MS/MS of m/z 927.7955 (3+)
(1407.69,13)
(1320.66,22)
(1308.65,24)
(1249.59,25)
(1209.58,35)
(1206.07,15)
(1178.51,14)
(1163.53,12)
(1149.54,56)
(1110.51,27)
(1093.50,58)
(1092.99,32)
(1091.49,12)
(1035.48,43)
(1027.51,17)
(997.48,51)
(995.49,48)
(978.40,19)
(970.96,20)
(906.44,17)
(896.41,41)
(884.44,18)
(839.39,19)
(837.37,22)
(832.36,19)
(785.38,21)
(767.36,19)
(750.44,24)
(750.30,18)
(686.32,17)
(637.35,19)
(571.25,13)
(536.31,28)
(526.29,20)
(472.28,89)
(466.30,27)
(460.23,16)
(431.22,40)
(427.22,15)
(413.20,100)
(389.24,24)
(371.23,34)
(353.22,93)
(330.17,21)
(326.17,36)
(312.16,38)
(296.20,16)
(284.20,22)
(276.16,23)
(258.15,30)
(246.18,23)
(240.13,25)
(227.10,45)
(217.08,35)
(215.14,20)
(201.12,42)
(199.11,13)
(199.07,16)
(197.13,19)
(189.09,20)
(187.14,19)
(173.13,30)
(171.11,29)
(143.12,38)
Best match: GIISILDEEC(cys)LRPGEATDLTFLEK
Reliability: probable, 85%
Close rivals: anything else (unlikely, 15%)
Modifications: cysteinylation on C10
Precursor mass error: +1.2 ppm
Share of listed intensity explained: 42%
Bond coverage: 14 of 23
Protein match: Unconventional myosin-Ic (MYO1C, O00159)
Species: Homo sapiens
Precursor neutral mass: 2780.365 Da
Residues the ladder does not order: G1-I2, C10-R12, P13-D18, E23-K24
What each peak is:
(1407.69,13) n/a
(1320.66,22) y12+
(1308.65,24) n/a
(1249.59,25) y21++
(1209.58,35) n/a
(1206.07,15) y20++
(1178.51,14) n/a
(1163.53,12) n/a
(1149.54,56) y19++
(1110.51,27) n/a
(1093.50,58) y18++ M+1
(1092.99,32) y18++
(1091.49,12) n/a
(1035.48,43) y17++
(1027.51,17) n/a
(997.48,51) n/a
(995.49,48) n/a
(978.40,19) n/a
(970.96,20) y16++
(906.44,17) y15++
(896.41,41) n/a
(884.44,18) n/a
(839.39,19) n/a
(837.37,22) n/a
(832.36,19) n/a
(785.38,21) n/a
(767.36,19) n/a
(750.44,24) y6+
(750.30,18) n/a
(686.32,17) n/a
(637.35,19) y5+
(571.25,13) n/a
(536.31,28) y4+
(526.29,20) n/a
(472.28,89) n/a
(466.30,27) b5-H2O+
(460.23,16) n/a
(431.22,40) int. TDLT
(427.22,15) n/a
(413.20,100) n/a
(389.24,24) y3+
(371.23,34) b4+
(353.22,93) b4-H2O+
(330.17,21) int. TDL
(326.17,36) n/a
(312.16,38) int. TDL-H2O
(296.20,16) n/a
(284.20,22) b3+
(276.16,23) y2+
(258.15,30) y2-H2O+
(246.18,23) n/a
(240.13,25) n/a
(227.10,45) n/a
(217.08,35) n/a
(215.14,20) n/a
(201.12,42) n/a
(199.11,13) n/a
(199.07,16) n/a
(197.13,19) n/a
(189.09,20) n/a
(187.14,19) n/a
(173.13,30) n/a
(171.11,29) b2+
(143.12,38) a2+

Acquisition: Sample species: Homo sapiens. Conditions of this sample: strain: HCCLM3; material: cells; treatment: ionizing irradiation; extract: CRTC2 pull-down, tryptic digest. Digestion protease: trypsin. Setup: Orbitrap Eclipse, HCD.